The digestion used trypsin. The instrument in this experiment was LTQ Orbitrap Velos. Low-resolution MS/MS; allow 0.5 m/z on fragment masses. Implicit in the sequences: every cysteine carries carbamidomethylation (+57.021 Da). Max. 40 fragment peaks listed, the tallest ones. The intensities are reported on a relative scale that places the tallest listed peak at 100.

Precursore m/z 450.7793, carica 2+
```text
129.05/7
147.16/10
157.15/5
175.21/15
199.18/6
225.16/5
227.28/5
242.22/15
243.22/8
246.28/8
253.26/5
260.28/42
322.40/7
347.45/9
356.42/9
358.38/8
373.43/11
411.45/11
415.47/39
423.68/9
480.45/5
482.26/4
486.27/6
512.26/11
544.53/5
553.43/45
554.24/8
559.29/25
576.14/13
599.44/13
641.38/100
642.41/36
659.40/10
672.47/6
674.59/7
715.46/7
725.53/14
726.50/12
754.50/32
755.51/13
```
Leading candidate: QNLVVSIK (possible, 50%)
Observed mass: 899.544 Da
Matched peaks: 147.16 (y1 +K), 260.28 (y2 +I), 347.45 (y3 +S), 641.38 (b6), 754.50 (b7 +I), 242.22 (y2-18), 225.16 (b2-18), 642.41 (b6 13C)